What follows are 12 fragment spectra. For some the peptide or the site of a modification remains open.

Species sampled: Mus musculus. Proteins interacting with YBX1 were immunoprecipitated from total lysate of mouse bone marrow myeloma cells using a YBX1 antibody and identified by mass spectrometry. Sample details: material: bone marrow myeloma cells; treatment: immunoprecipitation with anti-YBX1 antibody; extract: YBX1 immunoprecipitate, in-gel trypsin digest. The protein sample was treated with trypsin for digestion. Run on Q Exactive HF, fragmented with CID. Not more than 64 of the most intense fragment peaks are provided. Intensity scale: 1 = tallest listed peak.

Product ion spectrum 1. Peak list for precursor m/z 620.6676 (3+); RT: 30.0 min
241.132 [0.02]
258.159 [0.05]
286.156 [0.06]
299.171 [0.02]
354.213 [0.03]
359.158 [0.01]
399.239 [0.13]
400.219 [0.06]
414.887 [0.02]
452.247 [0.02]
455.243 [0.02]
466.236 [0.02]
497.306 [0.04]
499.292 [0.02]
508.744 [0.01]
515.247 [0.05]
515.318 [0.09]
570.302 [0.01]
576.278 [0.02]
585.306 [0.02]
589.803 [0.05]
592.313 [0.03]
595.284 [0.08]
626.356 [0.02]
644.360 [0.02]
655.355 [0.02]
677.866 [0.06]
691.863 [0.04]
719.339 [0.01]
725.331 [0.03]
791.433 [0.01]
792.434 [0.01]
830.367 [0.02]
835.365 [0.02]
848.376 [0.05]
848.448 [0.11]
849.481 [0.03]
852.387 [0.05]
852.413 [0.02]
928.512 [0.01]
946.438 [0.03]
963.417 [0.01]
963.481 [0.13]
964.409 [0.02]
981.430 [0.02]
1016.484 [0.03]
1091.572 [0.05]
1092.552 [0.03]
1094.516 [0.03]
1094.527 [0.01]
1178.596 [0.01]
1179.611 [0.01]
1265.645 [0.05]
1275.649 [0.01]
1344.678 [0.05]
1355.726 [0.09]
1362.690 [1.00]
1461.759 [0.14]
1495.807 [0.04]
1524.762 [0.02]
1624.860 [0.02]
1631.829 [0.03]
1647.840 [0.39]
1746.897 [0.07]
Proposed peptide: LVWVPSSKN[Deamidated]GFEPASLK (confidence 99%)
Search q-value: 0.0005 | Protein: Myosin-9 (Myh9, Q8VDD5) | Organism: Mus musculus | Observed mass: 1858.981 Da
Explained peaks: 258.159 = y5^2+; 286.156 = internal-VW; 399.239 = b3; 400.219 = internal-PSSK; 497.306 = y5-H2O; 515.247 = internal-PSSKN[Deamidated]; 515.318 = y5; 589.803 = y11^2+; 626.356 = y6-H2O; 644.360 = y6; 791.433 = y7; 848.448 = y8; 946.438 = y9-NH3; 963.481 = y9; 1091.572 = y10; 1178.596 = y11; 1265.645 = y12; 1344.678 = y13-H2O; 1362.690 = y13; 1461.759 = y14; 1647.840 = y15; 1746.897 = y16

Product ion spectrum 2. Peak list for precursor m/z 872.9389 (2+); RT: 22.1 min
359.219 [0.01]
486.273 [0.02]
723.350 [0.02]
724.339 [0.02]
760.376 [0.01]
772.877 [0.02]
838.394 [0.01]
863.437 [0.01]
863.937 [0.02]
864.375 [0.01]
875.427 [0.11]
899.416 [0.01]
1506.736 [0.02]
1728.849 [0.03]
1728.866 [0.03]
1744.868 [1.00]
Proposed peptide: unknown
Observed mass: 1743.863 Da

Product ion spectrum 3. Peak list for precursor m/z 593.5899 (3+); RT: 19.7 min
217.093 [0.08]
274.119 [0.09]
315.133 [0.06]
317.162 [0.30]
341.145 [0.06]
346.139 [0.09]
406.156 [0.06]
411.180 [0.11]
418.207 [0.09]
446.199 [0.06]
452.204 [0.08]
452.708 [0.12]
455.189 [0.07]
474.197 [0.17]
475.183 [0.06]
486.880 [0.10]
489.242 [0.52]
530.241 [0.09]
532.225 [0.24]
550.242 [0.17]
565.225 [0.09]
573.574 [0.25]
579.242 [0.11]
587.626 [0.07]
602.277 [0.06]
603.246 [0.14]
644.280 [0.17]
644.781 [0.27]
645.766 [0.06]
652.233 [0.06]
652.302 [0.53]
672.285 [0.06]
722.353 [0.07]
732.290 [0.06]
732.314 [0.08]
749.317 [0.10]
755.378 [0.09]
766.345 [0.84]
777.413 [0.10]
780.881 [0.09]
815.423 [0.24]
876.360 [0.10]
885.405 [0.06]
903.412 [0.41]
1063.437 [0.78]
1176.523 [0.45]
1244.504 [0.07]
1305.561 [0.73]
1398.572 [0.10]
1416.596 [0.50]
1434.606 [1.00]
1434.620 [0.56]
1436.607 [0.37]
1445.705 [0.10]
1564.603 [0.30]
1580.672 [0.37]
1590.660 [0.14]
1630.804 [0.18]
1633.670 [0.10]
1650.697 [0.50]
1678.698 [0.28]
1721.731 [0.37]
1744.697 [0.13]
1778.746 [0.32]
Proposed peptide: GASFEE[Dehydrated]LC[Carbamidomethyl]HNYAQDR (confidence 70%) or GAS[Dehydrated]FEELC[Carbamidomethyl]HNYAQDR (confidence 10%) or GASFE[Dehydrated]ELC[Carbamidomethyl]HNYAQDR (confidence 5%)
Same sequence; the site is what is uncertain.
Protein: Unconventional myosin-XVIIIa (Myo18a, Q9JMH9) | Organism: Mus musculus | Observed mass: 1777.748 Da
Explained peaks (best match): 411.180 = internal-LC[Carbamidomethyl]H; 418.207 = y3; 452.204 = y7^2+; 474.197 = b5-H2O; 475.183 = internal-SFEE[Dehydrated]; 489.242 = y4; 532.225 = y8^2+; 603.246 = b6; 644.280 = y10^2+; 645.766 = b11^2+; 652.302 = y5; 672.285 = b12-H2O^2+; 749.317 = y6-NH3; 766.345 = y6; 876.360 = b8; 885.405 = y7-H2O; 903.412 = y7; 1063.437 = y8; 1176.523 = y9; 1398.572 = y11-H2O; 1416.596 = y11; 1633.670 = y13-NH3; 1650.697 = y13; 1721.731 = y14; 1778.746 = prec

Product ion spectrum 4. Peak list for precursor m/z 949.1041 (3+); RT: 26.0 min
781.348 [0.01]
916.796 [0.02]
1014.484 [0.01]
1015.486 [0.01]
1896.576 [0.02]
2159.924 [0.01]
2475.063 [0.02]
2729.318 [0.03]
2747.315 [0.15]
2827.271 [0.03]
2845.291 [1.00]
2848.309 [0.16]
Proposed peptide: GSIILDSGHLSTASSS[Phospho]DDLKGEEGSFR (confidence 10%) or GSIILDSGHLSTAS[Phospho]SSDDLKGEEGSFR (confidence 10%) or GSIILDSGHLSTASS[Phospho]SDDLKGEEGSFR (confidence 10%) or GSIILDSGHLS[Phospho]TASSSDDLKGEEGSFR (confidence 10%) or anything else (confidence 60%)
Same sequence; the site is what is uncertain.
Observed mass: 2844.290 Da
Explained peaks (best match): 781.348 = y7; 2159.924 = y20; 2475.063 = y23; 2845.291 = prec

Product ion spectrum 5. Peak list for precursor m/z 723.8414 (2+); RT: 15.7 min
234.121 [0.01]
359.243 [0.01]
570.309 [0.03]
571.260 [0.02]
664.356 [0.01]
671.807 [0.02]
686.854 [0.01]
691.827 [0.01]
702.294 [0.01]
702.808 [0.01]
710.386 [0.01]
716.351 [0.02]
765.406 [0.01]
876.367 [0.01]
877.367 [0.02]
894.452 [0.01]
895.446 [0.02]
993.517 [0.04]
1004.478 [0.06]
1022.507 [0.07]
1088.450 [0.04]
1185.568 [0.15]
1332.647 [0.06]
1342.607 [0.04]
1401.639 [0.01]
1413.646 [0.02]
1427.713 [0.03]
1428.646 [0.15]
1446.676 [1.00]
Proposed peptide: NFYQEH[Carbamidomethyl]PDLAR (confidence 75%) or anything else (confidence 25%)
Observed mass: 1445.668 Da
Explained peaks: 234.121 = a2; 359.243 = y3; 765.406 = y6; 876.367 = b6; 894.452 = y7; 1022.507 = y8; 1088.450 = b8; 1185.568 = y9; 1332.647 = y10; 1446.676 = prec

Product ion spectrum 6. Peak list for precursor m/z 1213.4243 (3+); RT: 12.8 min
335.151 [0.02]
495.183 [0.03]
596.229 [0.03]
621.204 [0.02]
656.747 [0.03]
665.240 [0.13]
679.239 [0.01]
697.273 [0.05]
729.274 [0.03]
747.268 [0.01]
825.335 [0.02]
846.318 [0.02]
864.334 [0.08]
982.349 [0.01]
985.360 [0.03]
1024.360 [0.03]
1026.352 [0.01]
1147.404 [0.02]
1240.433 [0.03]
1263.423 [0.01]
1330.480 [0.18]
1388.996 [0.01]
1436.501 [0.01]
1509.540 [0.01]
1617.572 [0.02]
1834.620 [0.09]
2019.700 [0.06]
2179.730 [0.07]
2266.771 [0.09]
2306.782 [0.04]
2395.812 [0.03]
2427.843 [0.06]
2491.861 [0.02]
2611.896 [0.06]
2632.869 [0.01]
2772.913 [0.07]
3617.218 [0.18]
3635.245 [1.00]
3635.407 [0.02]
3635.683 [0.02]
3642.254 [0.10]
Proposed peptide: VNSC[Carbamidomethyl]C[Carbamidomethyl]GSVC[Carbamidomethyl]SEESC[Carbamidomethyl]GQGC[Carbamidomethyl]C[Carbamidomethyl]QPSC[Carbamidomethyl]C[Carbamidomethyl]QTTC[Carbamidomethyl]C[Carbamidomethyl]R as its M+3 isotope (confidence 99%)
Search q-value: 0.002 | Protein: Keratin associated protein 4-1 (Krtap4-1, Q3UUY3) | Organism: Mus musculus | Observed mass: 3637.251 Da (M+3 peak)
Explained peaks: 335.151 = y2; 495.183 = y3; 596.229 = y4; 621.204 = b5; 665.240 = y10^2+; 697.273 = y5; 729.274 = y11^2+; 825.335 = y6; 846.318 = b8-H2O; 864.334 = b8; 985.360 = y7; 1024.360 = b9; 1240.433 = b11; 1617.572 = y12; 1834.620 = y14; 2019.700 = y16; 2179.730 = y17; 2266.771 = y18; 2306.782 = b20; 2395.812 = y19; 2611.896 = y21; 2632.869 = b23-H2O; 3635.245 = prec

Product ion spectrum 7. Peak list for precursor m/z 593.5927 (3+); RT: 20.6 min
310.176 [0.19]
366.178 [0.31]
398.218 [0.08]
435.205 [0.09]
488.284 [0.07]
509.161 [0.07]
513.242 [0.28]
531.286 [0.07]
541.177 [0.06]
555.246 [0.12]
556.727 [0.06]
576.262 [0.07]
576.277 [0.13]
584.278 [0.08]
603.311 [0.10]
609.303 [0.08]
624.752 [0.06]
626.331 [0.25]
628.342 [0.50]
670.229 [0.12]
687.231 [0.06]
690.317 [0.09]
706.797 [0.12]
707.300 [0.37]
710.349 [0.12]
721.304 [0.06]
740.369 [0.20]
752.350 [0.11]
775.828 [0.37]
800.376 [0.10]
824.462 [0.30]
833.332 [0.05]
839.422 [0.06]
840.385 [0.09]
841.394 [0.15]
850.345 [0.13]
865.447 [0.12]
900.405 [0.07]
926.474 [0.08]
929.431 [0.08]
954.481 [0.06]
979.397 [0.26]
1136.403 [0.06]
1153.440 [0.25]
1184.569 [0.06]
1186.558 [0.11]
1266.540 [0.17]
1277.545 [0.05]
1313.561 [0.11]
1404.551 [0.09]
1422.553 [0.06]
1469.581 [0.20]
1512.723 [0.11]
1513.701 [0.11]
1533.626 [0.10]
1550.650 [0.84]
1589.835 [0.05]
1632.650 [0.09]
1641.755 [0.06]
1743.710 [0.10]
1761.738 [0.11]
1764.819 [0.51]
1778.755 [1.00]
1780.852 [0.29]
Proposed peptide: unassigned
Observed mass: 1777.756 Da

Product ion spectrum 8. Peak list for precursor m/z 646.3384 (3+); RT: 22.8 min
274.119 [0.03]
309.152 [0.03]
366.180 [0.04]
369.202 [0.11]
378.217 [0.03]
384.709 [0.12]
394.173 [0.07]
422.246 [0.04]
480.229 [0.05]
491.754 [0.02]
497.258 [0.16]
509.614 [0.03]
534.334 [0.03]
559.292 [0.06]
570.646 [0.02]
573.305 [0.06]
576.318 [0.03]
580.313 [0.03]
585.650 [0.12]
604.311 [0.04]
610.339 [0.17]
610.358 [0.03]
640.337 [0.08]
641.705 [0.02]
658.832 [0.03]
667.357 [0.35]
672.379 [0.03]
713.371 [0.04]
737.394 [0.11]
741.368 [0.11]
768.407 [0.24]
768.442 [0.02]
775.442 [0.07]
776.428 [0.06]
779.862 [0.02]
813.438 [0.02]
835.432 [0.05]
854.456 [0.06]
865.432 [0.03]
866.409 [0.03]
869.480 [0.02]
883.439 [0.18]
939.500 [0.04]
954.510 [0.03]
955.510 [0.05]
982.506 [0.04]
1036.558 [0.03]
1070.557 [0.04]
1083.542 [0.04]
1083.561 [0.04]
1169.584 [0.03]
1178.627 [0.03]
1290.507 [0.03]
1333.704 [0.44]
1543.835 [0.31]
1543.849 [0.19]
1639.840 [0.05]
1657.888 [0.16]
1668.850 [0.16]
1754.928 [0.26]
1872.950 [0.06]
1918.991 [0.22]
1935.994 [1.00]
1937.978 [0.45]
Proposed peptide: [Glu->pyro-Glu]-EAPNPIHLTVDTGLQHGR (confidence 70%) or anything else (confidence 30%)
Observed mass: 1935.993 Da
Explained peaks: 366.180 = a4; 369.202 = y3; 384.709 = y7^2+; 394.173 = b4; 480.229 = y4-NH3; 491.754 = y9^2+; 497.258 = y4; 576.318 = a6; 585.650 = y16^3+; 604.311 = b6; 610.339 = y5; 640.337 = prec-H2O^3+; 658.832 = y12-NH3^2+; 667.357 = y6; 672.379 = internal-PNPIHL; 713.371 = a7; 741.368 = b7; 768.407 = y7; 854.456 = b8; 865.432 = y8-H2O; 866.409 = y8-NH3; 883.439 = y8; 955.510 = b9; 982.506 = y9; 1036.558 = b10-H2O; 1083.561 = y10; 1169.584 = b11; 1178.627 = y11-H2O; 1333.704 = y12; 1543.835 = y14; 1639.840 = y15-H2O; 1657.888 = y15; 1754.928 = y16

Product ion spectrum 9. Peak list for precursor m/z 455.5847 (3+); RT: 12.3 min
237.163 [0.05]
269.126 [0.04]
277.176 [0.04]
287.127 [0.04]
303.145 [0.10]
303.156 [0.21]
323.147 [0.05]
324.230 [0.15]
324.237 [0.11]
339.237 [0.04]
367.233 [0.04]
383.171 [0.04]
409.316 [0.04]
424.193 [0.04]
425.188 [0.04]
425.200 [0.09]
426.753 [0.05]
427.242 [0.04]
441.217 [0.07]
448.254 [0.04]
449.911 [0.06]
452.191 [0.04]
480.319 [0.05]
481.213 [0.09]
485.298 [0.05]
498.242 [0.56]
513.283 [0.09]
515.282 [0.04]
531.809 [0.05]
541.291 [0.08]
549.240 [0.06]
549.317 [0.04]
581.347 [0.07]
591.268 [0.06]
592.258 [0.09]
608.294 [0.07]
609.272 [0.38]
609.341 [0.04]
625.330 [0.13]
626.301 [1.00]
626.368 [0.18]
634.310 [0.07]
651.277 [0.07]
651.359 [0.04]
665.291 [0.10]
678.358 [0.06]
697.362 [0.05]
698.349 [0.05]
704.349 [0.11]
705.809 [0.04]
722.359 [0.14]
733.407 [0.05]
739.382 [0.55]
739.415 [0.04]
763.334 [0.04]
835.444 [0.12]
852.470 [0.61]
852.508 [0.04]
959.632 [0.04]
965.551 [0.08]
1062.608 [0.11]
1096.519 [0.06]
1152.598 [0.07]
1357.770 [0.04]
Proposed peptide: [Carbamyl]-MKPILLQGHER (confidence 90%)
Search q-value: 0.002 | Protein: Eukaryotic translation initiation factor 3 subunit I (Eif3i, Q9QZD9) | Organism: Mus musculus | Observed mass: 1363.732 Da
Explained peaks: 303.145 = b2; 323.147 = internal-QGH; 324.230 = internal-PIL; 339.237 = internal-KPI; 383.171 = b3-NH3; 424.193 = y3-NH3; 441.217 = y3; 449.911 = prec-NH3^3+; 452.191 = internal-QGHE; 481.213 = y4-NH3; 498.242 = y4; 513.283 = b4; 531.809 = y9^2+; 608.294 = y5-H2O; 609.272 = y5-NH3; 609.341 = b5-NH3; 626.301 = y5; 626.368 = b5; 722.359 = y6-NH3; 739.382 = y6; 835.444 = y7-NH3; 852.470 = y7; 965.551 = y8; 1062.608 = y9

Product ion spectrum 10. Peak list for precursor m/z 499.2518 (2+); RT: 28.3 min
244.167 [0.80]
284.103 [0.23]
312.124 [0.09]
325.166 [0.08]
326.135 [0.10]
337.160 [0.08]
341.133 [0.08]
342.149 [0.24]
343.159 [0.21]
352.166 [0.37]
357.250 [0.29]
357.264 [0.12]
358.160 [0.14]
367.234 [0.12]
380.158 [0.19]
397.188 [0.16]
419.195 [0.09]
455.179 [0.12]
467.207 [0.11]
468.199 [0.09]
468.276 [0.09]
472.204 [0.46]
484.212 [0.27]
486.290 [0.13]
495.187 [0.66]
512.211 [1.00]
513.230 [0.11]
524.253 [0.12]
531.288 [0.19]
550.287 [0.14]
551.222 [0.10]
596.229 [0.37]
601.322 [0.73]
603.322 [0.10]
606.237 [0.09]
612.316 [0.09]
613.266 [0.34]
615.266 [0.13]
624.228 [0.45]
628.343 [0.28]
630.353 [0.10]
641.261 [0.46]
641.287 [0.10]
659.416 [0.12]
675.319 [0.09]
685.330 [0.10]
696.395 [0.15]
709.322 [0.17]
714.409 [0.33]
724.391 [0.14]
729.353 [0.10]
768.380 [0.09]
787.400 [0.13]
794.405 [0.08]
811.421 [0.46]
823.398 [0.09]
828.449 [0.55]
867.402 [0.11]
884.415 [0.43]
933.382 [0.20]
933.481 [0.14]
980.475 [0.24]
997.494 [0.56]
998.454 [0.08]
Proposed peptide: WN[Ammonia-loss]LDELPK (confidence 70%) or anything else (confidence 30%)
Observed mass: 996.489 Da
Explained peaks: 244.167 = y2; 284.103 = b2; 326.135 = internal-N[Ammonia-loss]LD; 357.250 = y3; 358.160 = internal-LDE; 380.158 = b3-NH3; 397.188 = b3; 455.179 = internal-N[Ammonia-loss]LDE; 468.276 = y4-H2O; 486.290 = y4; 495.187 = b4-NH3; 512.211 = b4; 601.322 = y5; 613.266 = a5; 624.228 = b5-NH3; 641.261 = b5; 696.395 = y6-H2O; 714.409 = y6; 794.405 = y7-NH3; 811.421 = y7; 997.494 = prec

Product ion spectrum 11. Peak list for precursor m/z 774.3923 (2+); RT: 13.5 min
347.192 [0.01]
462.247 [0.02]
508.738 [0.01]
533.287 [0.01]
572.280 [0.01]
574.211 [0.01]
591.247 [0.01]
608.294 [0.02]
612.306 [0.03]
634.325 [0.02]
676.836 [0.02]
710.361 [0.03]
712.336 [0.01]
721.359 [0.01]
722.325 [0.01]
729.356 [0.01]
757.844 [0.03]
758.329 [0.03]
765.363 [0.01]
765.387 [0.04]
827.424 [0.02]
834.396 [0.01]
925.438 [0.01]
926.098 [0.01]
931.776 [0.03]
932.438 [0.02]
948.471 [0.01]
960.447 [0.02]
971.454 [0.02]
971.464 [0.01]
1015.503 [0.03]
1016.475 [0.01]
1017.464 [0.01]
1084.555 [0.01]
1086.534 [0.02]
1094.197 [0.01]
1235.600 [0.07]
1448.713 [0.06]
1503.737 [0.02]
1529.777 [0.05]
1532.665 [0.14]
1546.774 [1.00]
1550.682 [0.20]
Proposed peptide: VPQHATSGPGPADVSK (confidence 90%)
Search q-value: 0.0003 | Protein: Filamin-A (Flna, Q8BTM8) | Organism: Mus musculus | Observed mass: 1546.770 Da
Explained peaks: 462.247 = b4; 533.287 = b5; 608.294 = b13^2+; 612.306 = y13^2+; 634.325 = b6; 721.359 = b7; 765.387 = prec-H2O^2+; 827.424 = y9; 1015.503 = y11; 1086.534 = y12; 1448.713 = y15

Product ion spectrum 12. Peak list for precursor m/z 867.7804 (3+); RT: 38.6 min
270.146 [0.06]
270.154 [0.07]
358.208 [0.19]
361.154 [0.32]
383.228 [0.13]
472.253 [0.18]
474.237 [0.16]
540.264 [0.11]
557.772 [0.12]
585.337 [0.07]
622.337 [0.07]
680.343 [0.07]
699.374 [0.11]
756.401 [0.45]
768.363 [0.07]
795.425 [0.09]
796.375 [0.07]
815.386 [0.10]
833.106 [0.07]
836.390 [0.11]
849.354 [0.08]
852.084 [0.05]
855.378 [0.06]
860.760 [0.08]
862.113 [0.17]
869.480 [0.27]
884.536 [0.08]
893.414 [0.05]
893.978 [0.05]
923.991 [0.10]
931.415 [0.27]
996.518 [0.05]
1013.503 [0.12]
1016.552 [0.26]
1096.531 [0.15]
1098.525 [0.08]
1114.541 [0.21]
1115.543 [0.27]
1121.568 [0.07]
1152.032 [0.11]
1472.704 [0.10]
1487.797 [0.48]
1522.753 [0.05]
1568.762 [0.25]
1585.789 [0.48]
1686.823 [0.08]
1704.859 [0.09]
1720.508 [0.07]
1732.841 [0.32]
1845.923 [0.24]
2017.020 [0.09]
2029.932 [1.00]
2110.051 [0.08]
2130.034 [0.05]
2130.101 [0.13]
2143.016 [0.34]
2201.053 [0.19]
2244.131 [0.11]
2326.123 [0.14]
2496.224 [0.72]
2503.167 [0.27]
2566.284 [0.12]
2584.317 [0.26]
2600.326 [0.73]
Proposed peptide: [Carbamidomethyl]-QKVEGSEPTTPFNLFIGNLNPNK (confidence 35%) or QK[Carbamidomethyl]VEGSEPTTPFNLFIGNLNPNK (confidence 20%) or QKVEGSE[Carbamidomethyl]PTTPFNLFIGNLNPNK (confidence 10%) or QKVE[Carbamidomethyl]GSEPTTPFNLFIGNLNPNK (confidence 10%) or anything else (confidence 25%)
Same sequence; the site is what is uncertain.
Observed mass: 2600.319 Da
Explained peaks (best match): 358.208 = y3; 472.253 = y4; 557.772 = b10^2+; 585.337 = y5; 622.337 = y11^2+; 699.374 = y6; 756.401 = y7; 815.386 = b7; 862.113 = prec-NH3^3+; 869.480 = y8; 893.978 = y16^2+; 1013.503 = b9; 1016.552 = y9; 1096.531 = b10-H2O; 1114.541 = b10; 1115.543 = b10 isotope; 1472.704 = b13; 1487.797 = y13; 1568.762 = b14-NH3; 1585.789 = b14; 1704.859 = a15; 1732.841 = b15; 1845.923 = b16; 2017.020 = b18; 2130.101 = b19; 2244.131 = b20